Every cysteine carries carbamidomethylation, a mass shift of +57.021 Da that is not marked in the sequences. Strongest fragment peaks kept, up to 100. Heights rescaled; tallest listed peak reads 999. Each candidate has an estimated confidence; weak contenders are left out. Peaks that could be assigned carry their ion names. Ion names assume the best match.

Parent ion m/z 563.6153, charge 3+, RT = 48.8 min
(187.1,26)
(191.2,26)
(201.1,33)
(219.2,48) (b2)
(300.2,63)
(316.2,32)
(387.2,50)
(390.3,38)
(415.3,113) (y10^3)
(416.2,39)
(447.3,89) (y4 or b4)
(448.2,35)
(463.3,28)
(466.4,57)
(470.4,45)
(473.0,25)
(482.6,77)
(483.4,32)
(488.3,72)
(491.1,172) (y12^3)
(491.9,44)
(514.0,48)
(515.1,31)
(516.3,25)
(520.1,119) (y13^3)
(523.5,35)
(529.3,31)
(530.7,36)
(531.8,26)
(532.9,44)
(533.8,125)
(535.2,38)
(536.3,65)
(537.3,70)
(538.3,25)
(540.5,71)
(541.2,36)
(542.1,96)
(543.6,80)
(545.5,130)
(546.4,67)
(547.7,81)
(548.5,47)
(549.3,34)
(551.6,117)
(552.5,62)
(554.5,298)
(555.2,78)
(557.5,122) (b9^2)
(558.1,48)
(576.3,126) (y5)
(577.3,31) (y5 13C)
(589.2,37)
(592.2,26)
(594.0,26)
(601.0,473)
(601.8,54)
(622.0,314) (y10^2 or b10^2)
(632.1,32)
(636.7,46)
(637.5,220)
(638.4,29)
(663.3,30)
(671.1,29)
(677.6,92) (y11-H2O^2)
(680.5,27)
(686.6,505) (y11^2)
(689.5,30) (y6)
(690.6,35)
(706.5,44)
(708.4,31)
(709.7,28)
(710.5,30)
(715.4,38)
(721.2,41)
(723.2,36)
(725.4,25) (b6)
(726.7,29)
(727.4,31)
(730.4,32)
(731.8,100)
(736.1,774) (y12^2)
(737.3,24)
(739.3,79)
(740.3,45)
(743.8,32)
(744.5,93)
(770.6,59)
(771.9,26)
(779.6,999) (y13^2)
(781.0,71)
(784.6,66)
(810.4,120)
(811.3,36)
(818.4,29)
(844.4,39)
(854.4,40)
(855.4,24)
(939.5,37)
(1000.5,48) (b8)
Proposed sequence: MSVEYDKFIESGRK (secure)
Modifications: none
Elemental formula: C74H117N19O24S
Calculated mass: 1687.8240 Da
Precursor error: +0.1 ppm
Cleavages seen: 7 of 13
Protein: Beta-1,3-N-acetylglucosaminyltransferase radical fringe (RFNG, Q9Y644)
Residues: 127-140
Order not fixed by the main ion series: Y5-D6, K7-F8, E10-K14

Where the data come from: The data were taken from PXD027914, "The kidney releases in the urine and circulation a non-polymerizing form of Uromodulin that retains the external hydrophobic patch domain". The material is from Homo sapiens. The sample: method: Orbitrap Fusion Lumos, trypsin digest, CID. Proteolysis: trypsin. Fragmentation mode: CID. Fragment masses are of low resolution, good to about 0.5 m/z.